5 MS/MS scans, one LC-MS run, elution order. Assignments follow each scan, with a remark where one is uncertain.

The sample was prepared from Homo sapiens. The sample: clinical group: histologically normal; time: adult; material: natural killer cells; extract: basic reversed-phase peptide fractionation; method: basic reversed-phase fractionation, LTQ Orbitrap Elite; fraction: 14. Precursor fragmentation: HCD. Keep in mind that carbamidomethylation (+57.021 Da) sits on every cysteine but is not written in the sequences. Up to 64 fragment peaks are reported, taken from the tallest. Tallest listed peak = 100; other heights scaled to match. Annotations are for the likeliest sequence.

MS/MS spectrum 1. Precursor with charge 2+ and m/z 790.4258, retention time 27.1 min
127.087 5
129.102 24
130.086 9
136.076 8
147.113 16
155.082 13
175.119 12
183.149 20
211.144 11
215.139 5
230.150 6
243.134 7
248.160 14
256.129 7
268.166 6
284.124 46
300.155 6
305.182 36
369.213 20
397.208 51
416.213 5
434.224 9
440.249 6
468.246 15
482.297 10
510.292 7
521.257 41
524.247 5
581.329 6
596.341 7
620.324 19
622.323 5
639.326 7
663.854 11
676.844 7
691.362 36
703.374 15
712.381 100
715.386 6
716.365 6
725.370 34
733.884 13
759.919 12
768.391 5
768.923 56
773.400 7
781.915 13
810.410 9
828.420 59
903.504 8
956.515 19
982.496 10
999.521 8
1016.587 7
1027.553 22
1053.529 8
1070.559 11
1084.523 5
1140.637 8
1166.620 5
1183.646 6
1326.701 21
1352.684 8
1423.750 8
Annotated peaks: 127.087 is internal PG-CO, 129.102 is y1-H2O, 130.086 is y1-NH3, 147.113 is y1, 155.082 is internal PG, 183.149 is a2, 211.144 is b2, 215.139 is internal EL-CO, 230.150 is y2-H2O, 243.134 is internal EL, 248.160 is y2, 268.166 is b3, 284.124 is internal PGE, 300.155 is internal GEL, 305.182 is y3, 369.213 is a4, 397.208 is b4, 416.213 is y4-H2O, 434.224 is y4, 468.246 is internal PGELA, 482.297 is a5, 510.292 is b5, 521.257 is y5, 581.329 is b6, 620.324 is y6, 676.844 is y13-NH3(2+), 691.362 is y7, 725.370 is y14-NH3(2+), 733.884 is y14(2+), 781.915 is precursor-NH3(2+), 810.410 is y8-H2O, 828.420 is y8, 982.496 is y9-NH3, 999.521 is y9, 1053.529 is y10-NH3, 1070.559 is y10, 1166.620 is y11-NH3, 1183.646 is y11, 1352.684 is y13-NH3
Suggested sequence: LPGELAK(+43.01)HAVSEGTK (confidence 0.75); else (+43.01)-LPGELAKHAVSEGTK (confidence 0.25)
Positional isomers that this scan does not fully resolve.

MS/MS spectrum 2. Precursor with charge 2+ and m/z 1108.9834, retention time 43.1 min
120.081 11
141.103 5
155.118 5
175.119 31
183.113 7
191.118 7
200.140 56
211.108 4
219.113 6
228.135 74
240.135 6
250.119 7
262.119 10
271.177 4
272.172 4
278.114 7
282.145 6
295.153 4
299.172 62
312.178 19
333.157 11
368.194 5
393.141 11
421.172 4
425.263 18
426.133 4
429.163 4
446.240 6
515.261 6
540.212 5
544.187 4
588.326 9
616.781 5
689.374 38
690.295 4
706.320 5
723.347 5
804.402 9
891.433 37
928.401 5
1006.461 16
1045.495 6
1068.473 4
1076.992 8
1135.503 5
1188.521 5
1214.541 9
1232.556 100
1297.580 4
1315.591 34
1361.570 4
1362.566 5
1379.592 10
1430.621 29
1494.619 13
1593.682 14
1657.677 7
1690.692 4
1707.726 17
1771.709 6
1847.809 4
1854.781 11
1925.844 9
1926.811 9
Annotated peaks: 120.081 is imm(F), 175.119 is y1, 191.118 is internal AF-CO, 200.140 is a2, 211.108 is b2-NH3, 219.113 is internal AF, 228.135 is b2, 250.119 is internal NY-CO, 262.119 is internal FN, 271.177 is a3, 278.114 is internal NY, 282.145 is b3-NH3, 295.153 is y2-NH3, 299.172 is b3, 312.178 is y2, 333.157 is internal AFN, 393.141 is internal NYD, 425.263 is y3, 426.133 is internal YDM(+15.99), 429.163 is internal PEDS, 446.240 is b4, 515.261 is internal TYLH, 540.212 is internal FNYD, 544.187 is internal PEDSD, 588.326 is y4, 616.781 is y10(2+), 689.374 is y5, 690.295 is y11(2+), 706.320 is b6-NH3, 723.347 is b6, 804.402 is y6, 891.433 is y7, 1006.461 is y8, 1135.503 is y9, 1214.541 is y10-H2O, 1232.556 is y10, 1315.591 is y11-CH4SO, 1361.570 is y11-H2O, 1362.566 is y11-NH3, 1379.592 is y11, 1430.621 is y12-CH4SO, 1494.619 is y12, 1593.682 is y13-CH4SO, 1657.677 is y13, 1707.726 is y14-CH4SO, 1771.709 is y14, 1925.844 is y16-CH4SO
Suggested sequence: NIAFNYDM(+15.99)PEDSDTYLHR (confidence 0.99)
PTMs: oxidation on M8
Calculated monoisotopic mass: 2215.9480 Da
Mass error: +1.9 ppm

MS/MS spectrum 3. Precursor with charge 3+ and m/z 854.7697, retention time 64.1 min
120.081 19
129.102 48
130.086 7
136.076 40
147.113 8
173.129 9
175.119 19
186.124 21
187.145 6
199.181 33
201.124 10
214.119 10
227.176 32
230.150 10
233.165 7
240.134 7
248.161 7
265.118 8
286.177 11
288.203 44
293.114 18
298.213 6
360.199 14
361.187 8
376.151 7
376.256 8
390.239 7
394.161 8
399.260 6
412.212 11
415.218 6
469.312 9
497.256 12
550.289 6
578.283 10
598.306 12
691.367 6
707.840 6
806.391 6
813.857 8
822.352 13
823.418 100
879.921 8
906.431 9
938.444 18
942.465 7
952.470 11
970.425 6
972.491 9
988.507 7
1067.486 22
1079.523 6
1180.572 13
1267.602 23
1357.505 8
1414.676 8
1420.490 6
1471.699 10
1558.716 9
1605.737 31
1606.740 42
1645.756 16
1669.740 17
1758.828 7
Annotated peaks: 120.081 is imm(F), 136.076 is imm(Y), 173.129 is internal LS-CO, 175.119 is y1, 199.181 is a2, 201.124 is internal LS, 227.176 is b2, 265.118 is internal YE-CO, 286.177 is internal TAL, 293.114 is internal YE, 298.213 is internal ALL, 360.199 is y3, 376.151 is internal YET-H2O, 390.239 is b3, 394.161 is internal YET, 399.260 is internal TALL, 412.212 is y7(2+), 415.218 is internal ETAL, 497.256 is y4, 598.306 is y5, 691.367 is b6, 707.840 is y12(2+), 806.391 is y7-NH3, 823.418 is y7, 879.921 is y16(2+), 938.444 is y8, 1067.486 is y9, 1180.572 is y10, 1267.602 is y11, 1414.676 is y12, 1471.699 is y13, 1558.716 is y14, 1645.756 is y15, 1758.828 is y16
Suggested sequence: LLYETALLSSGFSLEDPQTHANR (confidence 0.99)
PTMs: none
Calculated monoisotopic mass: 2561.2762 Da
Mass error: +4.3 ppm

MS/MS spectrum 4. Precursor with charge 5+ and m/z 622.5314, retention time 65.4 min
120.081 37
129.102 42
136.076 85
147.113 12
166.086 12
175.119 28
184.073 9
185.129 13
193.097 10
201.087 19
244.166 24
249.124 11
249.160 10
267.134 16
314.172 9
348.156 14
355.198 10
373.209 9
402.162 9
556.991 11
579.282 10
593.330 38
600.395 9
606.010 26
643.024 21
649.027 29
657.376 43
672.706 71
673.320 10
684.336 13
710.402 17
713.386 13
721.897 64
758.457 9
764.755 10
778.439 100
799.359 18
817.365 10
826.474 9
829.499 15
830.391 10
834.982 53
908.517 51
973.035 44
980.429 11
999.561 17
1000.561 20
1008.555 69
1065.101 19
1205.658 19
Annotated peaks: 120.081 is imm(F), 136.076 is imm(Y), 175.119 is y1, 185.129 is internal LA, 201.087 is internal AE, 244.166 is a3, 314.172 is internal LAE, 348.156 is internal AEF, 355.198 is b4-H2O, 373.209 is b4, 402.162 is internal TGQD, 556.991 is y14(3+), 593.330 is y10(2+), 600.395 is y5, 606.010 is y15(3+), 649.027 is y16(3+), 657.376 is y11(2+), 672.706 is y17(3+), 673.320 is b7, 710.402 is y18(3+), 713.386 is y12-NH3(2+), 721.897 is y12(2+), 764.755 is y19(3+), 778.439 is y13(2+), 799.359 is b9-H2O, 817.365 is b9, 826.474 is y14-NH3(2+), 834.982 is y14(2+), 908.517 is y15(2+), 973.035 is y16(2+), 980.429 is b10, 1008.555 is y17(2+), 1065.101 is y18(2+)
Suggested sequence: TGITGQDGSYLAEFLLEKGYEVHGIVRR (confidence 0.99)
PTMs: none
Calculated monoisotopic mass: 3107.6040 Da
Mass error: +5.3 ppm

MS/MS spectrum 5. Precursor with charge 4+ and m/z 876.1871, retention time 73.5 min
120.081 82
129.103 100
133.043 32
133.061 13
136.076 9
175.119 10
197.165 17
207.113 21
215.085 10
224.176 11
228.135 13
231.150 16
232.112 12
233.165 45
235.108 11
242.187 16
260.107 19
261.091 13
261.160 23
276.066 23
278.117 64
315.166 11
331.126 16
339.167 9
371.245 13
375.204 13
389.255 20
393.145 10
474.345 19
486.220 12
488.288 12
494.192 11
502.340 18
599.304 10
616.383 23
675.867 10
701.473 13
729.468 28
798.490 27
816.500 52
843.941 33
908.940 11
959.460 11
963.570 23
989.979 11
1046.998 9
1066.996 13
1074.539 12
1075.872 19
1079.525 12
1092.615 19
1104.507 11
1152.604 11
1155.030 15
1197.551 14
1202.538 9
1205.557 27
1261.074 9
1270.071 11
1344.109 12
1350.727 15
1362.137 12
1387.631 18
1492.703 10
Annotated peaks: 120.081 is imm(F), 133.043 is imm(C(cam)), 207.113 is internal SF-CO, 224.176 is b2-H2O, 228.135 is internal IGG, 233.165 is internal LF-CO, 235.108 is internal SF, 242.187 is b2, 260.107 is y2-H2O, 261.160 is internal LF, 276.066 is internal DC, 278.117 is y2, 315.166 is internal GGLS, 371.245 is b3-H2O, 375.204 is internal FIGG, 389.255 is b3, 393.145 is y3, 474.345 is a4, 494.192 is y4, 502.340 is b4, 616.383 is b6, 701.473 is a7, 729.468 is b7, 798.490 is b8-H2O, 816.500 is b8, 963.570 is b9, 1046.998 is y17(2+), 1079.525 is y9, 1092.615 is b10, 1104.507 is y18(2+), 1155.030 is y19(2+), 1205.557 is y20(2+), 1261.074 is y21-H2O(2+), 1270.071 is y21(2+), 1492.703 is y12
Suggested sequence: KLFIGGLSFETTDDSLREHFEKWGTLTDCV (confidence 0.99)
PTMs: only the fixed ones
Calculated monoisotopic mass: 3500.6922 Da
Mass error: +7.7 ppm